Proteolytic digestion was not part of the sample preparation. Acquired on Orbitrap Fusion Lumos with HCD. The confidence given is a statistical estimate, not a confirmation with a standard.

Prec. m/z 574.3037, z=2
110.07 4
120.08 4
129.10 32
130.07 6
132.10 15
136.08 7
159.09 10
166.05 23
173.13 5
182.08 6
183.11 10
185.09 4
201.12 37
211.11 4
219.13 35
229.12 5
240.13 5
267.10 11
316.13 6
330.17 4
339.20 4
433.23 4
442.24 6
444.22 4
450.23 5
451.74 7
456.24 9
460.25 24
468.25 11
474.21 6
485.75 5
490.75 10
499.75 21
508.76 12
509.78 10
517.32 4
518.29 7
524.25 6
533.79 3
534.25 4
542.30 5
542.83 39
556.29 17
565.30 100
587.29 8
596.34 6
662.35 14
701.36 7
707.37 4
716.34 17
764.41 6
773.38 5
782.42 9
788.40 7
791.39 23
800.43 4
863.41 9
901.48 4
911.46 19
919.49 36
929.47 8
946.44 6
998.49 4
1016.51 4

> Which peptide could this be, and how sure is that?
EVKEKWESL
Probability correct: 99%
Other contenders: none

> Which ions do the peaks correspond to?
y1 132.10, Imm-W 159.09, a2 201.12, b2-H2O 211.11, y2 219.13, b2 229.12, int(WE) 316.13, y3-H2O 330.17, b3-H2O 339.20, int(EKW) 444.22, y7-NH3^2+ 451.74, b7-H2O^2+ 456.24, y7^2+ 460.25, b4-H2O 468.25, b8-H2O^2+ 499.75, b8^2+ 508.76, y8^2+ 509.78, y4 534.25, precursor-H2O^2+ 565.30, b5-H2O 596.34, y5 662.35, y6-H2O 773.38, b6-H2O 782.42, y6 791.39, b6 800.43, y7-H2O 901.48, b7-H2O 911.46, y7 919.49, b7 929.47, b8-H2O 998.49, b8 1016.51